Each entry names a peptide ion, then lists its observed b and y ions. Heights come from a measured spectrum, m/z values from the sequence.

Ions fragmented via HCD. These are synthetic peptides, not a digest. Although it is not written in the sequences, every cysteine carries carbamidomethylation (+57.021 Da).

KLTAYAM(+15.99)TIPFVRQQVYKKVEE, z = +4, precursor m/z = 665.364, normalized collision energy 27
148.060,50[y_1]  242.186,20[b_2]  398.207,70[b_7²⁺]  414.271,20[b_4]  448.731,50[b_8²⁺]
504.266,40[y_4]  550.638,160[y_13³⁺]  577.334,50[b_5]  632.361,20[y_5]  648.372,80[b_6]
703.394,20[y_11²⁺]  776.928,40[y_12²⁺]  795.425,80[y_6]  825.454,999[y_13²⁺]  881.996,30[y_14²⁺]
896.455,140[b_8]  932.511,30[b_16²⁺]  1009.539,10[b_9]

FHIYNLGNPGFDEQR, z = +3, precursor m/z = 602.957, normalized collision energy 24
285.135,50[b_2]  303.178,30[y_2]  394.708,30[b_6²⁺]  398.219,50[b_3]  423.219,40[b_7²⁺]
424.698,999[y_7²⁺]  432.220,40[y_3]  480.240,40[b_8²⁺]  481.720,50[y_8²⁺]  547.247,100[y_4]
557.277,20[b_10²⁺]  561.282,20[b_4]  675.325,130[b_5]  694.315,110[y_5]  751.337,160[y_6]
788.409,100[b_6]  845.430,150[b_7]  848.390,450[y_7]  959.473,250[b_8]  962.433,30[y_8]
1019.454,20[y_9]  1113.548,10[b_10]

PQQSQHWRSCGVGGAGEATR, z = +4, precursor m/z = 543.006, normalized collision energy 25
226.119,100[b_2]  267.138,150[y_5²⁺]  276.167,100[y_2]  302.656,150[y_6²⁺]  347.204,400[y_3]
359.678,200[y_8²⁺]  451.535,150[b_11³⁺]  476.246,250[y_4]  484.558,400[b_12³⁺]  503.565,300[b_13³⁺]
522.572,450[b_14³⁺]  533.268,999[y_5]  546.251,400[b_15³⁺]  565.259,150[b_16³⁺]  604.305,150[y_6]
608.273,100[b_17³⁺]  648.634,50[y_18³⁺]  661.326,200[y_7]  676.799,450[b_11²⁺]  691.321,100[y_19³⁺]
718.348,549[y_8]  726.333,549[b_12²⁺]  732.344,100[y_14²⁺]  754.844,300[b_13²⁺]  783.355,599[b_14²⁺]
818.874,250[b_15²⁺]  847.384,150[b_16²⁺]

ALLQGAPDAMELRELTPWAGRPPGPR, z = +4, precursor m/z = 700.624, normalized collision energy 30
185.128,205[b_2]  298.213,68[b_3]  426.271,14[b_4]  523.299,41[y_5]  545.799,27[y_10²⁺]
568.322,14[y_15³⁺]  652.865,14[y_12²⁺]  678.695,137[y_18³⁺]  717.037,27[y_19³⁺]  717.386,41[y_13²⁺]
749.388,506[y_20³⁺]  773.067,137[y_21³⁺]  792.083,999[b_22³⁺]  834.761,383[y_23³⁺]  872.455,164[y_24³⁺]
1123.579,14[y_20²⁺]

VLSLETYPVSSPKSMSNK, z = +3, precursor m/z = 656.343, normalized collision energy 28
147.113,20[y_1]  213.160,430[b_2]  261.156,20[y_2]  300.192,160[b_3]  348.188,20[y_3]
542.318,20[b_5]  566.260,70[y_5]  581.300,609[y_11²⁺]  662.832,260[y_12²⁺]  713.356,310[y_13²⁺]
777.877,519[y_14²⁺]  791.408,80[y_7]  834.419,210[y_15²⁺]  877.935,999[y_16²⁺]  878.440,899[y_8]
934.477,80[y_17²⁺]  965.472,130[y_9]  1064.541,40[y_10]  1161.593,659[y_11]  1324.657,50[y_12]
1425.704,30[y_13]

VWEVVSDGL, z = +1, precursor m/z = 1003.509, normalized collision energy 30
189.123,30[y_2]  286.155,460[b_2]  304.150,40[y_3]  391.182,50[y_4]  415.198,999[b_3]
490.251,60[y_5]  514.266,390[b_4]  589.319,30[y_6]  613.334,70[b_5]